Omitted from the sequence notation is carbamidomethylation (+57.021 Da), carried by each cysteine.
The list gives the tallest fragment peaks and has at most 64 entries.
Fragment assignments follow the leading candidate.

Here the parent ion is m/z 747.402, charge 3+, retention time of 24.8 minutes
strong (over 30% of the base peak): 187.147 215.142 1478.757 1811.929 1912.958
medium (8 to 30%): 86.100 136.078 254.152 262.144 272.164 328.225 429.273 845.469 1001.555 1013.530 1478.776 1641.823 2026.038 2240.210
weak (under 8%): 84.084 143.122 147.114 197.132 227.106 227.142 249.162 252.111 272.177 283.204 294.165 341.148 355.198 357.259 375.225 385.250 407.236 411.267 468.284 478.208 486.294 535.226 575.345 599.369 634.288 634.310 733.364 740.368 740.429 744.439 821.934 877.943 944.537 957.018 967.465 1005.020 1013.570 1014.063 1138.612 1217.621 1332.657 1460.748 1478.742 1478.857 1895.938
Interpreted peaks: y1 +K (147.114); y2 +D (262.144); y3 +L (375.225); y5 +SL (575.345); y8 +VGN (845.469); y9 +V (944.537); y10 +G (1001.555); y11 +H (1138.612); y14 +PEN (1478.757); y15 +Y (1641.823); y16++ +L (877.943); y17 +G (1811.929); y18 +T (1912.958); y19 +I (2026.038); y19++ (1013.530); b2 +TL (215.142); b3 +I (328.225); b4 +T (429.273); b5 +G (486.294); b6 +L (599.369); y14-H2O (1460.748); y18-NH3 (1895.938); y19-NH3++ (1005.020); b2-H2O (197.132); b4-H2O (411.267); b5-H2O (468.284); b7-H2O (744.439); a2 (187.147); internal NH (252.111); internal PEN (341.148); internal PENHG (535.226); imm(Y) (136.078)
Rank 1: TLITGLYPENHGVVGNSLLDK
Estimated confidence: confident
PTMs: none | Formula: C100H162N26O32 | Matched intensity: 73% | Cleavages seen: 14 of 20 | Observed mass: 2239.184 Da

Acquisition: Species of origin: Schistosoma haematobium. Proteins were cut into peptides with trypsin. Mass spectrometer used: TripleTOF 5600.